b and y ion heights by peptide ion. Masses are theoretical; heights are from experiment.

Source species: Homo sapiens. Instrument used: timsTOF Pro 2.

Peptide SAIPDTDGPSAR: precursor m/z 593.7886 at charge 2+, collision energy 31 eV
272.160: 29 "b3" / 430.241: 23 "y4" / 487.262: 45 "y5" / 602.289: 34 "y6" / 703.337: 39 "y7"
818.364: 38 "y8" / 915.417: 100 "y9"

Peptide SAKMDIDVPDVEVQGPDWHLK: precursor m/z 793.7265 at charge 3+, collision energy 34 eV
287.171: 7 "b3" / 397.256: 16 "y3" / 398.211: 34 "y6++" / 418.212: 29 "b4" / 426.722: 72 "y7++"
479.239: 14 "b9++" / 490.751: 41 "y8++" / 533.239: 7 "b5" / 536.753: 100 "b10++" / 540.285: 35 "y9++"
583.335: 32 "y4" / 586.287: 35 "b11++" / 604.807: 47 "y10++" / 646.323: 42 "b6" / 650.808: 40 "b12++"
654.341: 42 "y11++" / 698.362: 21 "y5" / 700.342: 33 "b13++" / 760.381: 25 "y13++" / 761.350: 59 "b7"
764.372: 41 "b14++" / 792.882: 66 "b15++" / 795.415: 36 "y6" / 852.436: 36 "y7" / 860.418: 57 "b8"
867.428: 17 "y15++" / 898.922: 18 "b17++" / 923.970: 16 "y16++" / 957.471: 28 "b9" / 980.495: 9 "y8"
981.484: 37 "y17++" / 1047.004: 16 "y18++" / 1060.491: 7 "b19++" / 1072.498: 25 "b10" / 1079.563: 18 "y9"
1171.566: 7 "b11" / 1208.606: 23 "y10" / 1300.609: 25 "b12" / 1399.677: 7 "b13" / 1422.701: 7 "y12"
1519.754: 17 "y13"

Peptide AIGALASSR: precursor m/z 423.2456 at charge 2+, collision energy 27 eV
242.150: 91 "b3" / 262.151: 69 "y2" / 349.183: 49 "y3" / 420.220: 47 "y4" / 533.304: 67 "y5"
604.341: 100 "y6" / 661.363: 68 "y7" / 774.447: 11 "y8"

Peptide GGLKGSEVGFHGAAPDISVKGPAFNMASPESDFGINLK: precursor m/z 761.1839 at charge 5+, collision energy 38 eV
260.197: 56 "y2" / 560.288: 63 "y10++" / 599.304: 54 "b13++" / 634.823: 100 "b14++" / 691.414: 46 "y6"
728.394: 48 "b8" / 740.863: 72 "b16++" / 797.405: 36 "b17++" / 890.455: 65 "b19++" / 893.473: 10 "y8"
1119.568: 10 "y10" / 1206.600: 27 "y11" / 1277.637: 13 "y12"

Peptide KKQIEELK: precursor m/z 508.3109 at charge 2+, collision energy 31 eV
260.197: 46 "y2" / 518.282: 60 "y4" / 631.366: 75 "y5" / 756.425: 62 "b6" / 759.425: 60 "y6"
869.509: 100 "b7" / 887.520: 60 "y7"

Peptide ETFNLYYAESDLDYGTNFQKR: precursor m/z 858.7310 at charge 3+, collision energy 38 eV
492.209: 45 "b4" / 507.262: 32 "y8++" / 578.341: 69 "y4" / 605.293: 29 "b5" / 621.317: 87 "y10++"
692.384: 31 "y5" / 722.347: 100 "y12++" / 786.868: 34 "y13++" / 822.387: 17 "y14++" / 850.453: 28 "y7"
903.918: 86 "y15++" / 985.450: 78 "y16++" / 1013.516: 8 "y8" / 1041.992: 35 "y17++" / 1099.013: 8 "y18++"
1128.543: 20 "y9" / 1172.548: 32 "y19++" / 1241.627: 8 "y10" / 1572.729: 28 "y13"

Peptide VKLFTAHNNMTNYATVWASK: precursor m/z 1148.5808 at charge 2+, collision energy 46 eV
305.182: 66 "y3" / 491.261: 97 "y4" / 660.408: 34 "b6" / 691.377: 100 "y6" / 797.467: 31 "b7"
1140.568: 72 "y10" / 1499.695: 34 "y13" / 1605.784: 88 "b14"

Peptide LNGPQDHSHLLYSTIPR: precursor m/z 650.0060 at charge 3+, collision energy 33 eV
486.303: 8 "y4" / 493.726: 36 "b9++" / 550.268: 16 "b10++" / 573.336: 7 "y5" / 662.362: 41 "y11++"
688.341: 31 "b12++" / 719.875: 8 "y12++" / 736.399: 85 "y6" / 832.431: 57 "y14++" / 849.483: 29 "y7"
860.942: 100 "y15++" / 917.963: 41 "y16++" / 962.567: 34 "y8" / 986.444: 24 "b9" / 1099.528: 8 "b10"
1099.626: 21 "y9" / 1186.658: 50 "y10" / 1212.612: 14 "b11" / 1323.717: 29 "y11"

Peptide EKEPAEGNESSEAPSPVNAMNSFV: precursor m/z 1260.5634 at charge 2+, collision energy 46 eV
352.187: 53 "y3" / 978.471: 21 "y9" / 1158.491: 23 "b11" / 1162.556: 87 "y11" / 1287.534: 79 "b12"
1358.571: 100 "b13" / 1362.636: 21 "y13" / 1542.655: 23 "b15"

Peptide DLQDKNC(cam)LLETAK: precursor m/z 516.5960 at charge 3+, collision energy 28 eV
448.240: 41 "y4" / 538.792: 31 "y9++" / 550.774: 53 "b9++" / 561.324: 27 "y5" / 600.299: 26 "b5"
660.335: 41 "y11++" / 674.408: 13 "y6" / 714.342: 13 "b6" / 834.439: 47 "y7" / 874.372: 100 "b7"
948.482: 56 "y8"

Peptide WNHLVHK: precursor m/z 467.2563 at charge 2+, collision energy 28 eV
284.172: 81 "y2" / 301.130: 76 "b2" / 383.240: 100 "y3" / 438.188: 61 "b3" / 496.324: 42 "y4"
551.273: 49 "b4" / 633.383: 49 "y5" / 650.341: 18 "b5" / 787.400: 16 "b6"